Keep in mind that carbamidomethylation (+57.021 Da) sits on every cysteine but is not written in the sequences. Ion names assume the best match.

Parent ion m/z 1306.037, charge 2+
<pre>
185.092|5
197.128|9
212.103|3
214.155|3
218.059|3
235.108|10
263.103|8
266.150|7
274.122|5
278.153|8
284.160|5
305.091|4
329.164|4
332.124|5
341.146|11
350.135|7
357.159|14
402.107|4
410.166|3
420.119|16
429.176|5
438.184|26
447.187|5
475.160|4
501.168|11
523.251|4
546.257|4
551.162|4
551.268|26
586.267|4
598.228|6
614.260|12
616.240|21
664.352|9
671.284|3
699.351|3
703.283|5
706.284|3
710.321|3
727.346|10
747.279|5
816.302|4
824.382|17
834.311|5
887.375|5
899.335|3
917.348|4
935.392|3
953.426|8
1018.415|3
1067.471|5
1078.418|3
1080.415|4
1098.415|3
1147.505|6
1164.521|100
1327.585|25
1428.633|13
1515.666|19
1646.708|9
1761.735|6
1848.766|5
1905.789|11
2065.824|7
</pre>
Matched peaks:
278.15,y2
438.18,y3
551.27,y4
664.35,y5
824.38,y6
953.43,y7
1067.47,y8
1164.52,y9
1327.59,y10
1428.63,y11
1515.67,y12
1646.71,y13
1761.74,y14
1848.77,y15
1905.79,y16
2065.82,y17
263.10,b2
350.14,b3
447.19,b4
546.26,b5
706.28,b6
1147.51,y9-NH3
332.12,b3-H2O
429.18,b4-H2O
235.11,a2
185.09,int. SP
197.13,int. PV
212.10,int. PN
218.06,int. CG
266.15,int. SPV-H2O
274.12,int. CI
284.16,int. SPV
305.09,int. CGS
341.15,int. PNE
357.16,int. PVC
420.12,int. CGSD
614.26,int. PNECI
616.24,int. PVCGSD
727.35,int. PNECIL
Possible identities:
* DFSPVCGSDMSTYPNECILCMK, 0.99
Modified residues: only the fixed ones
Calculated monoisotopic mass: 2610.0569 Da
Intensity explained: 82%
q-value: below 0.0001

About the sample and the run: The sample under study is from Ovis aries. Recorded for this sample: strain: hair sheep. Protein cleavage by trypsin. Data acquired on Q Exactive Plus.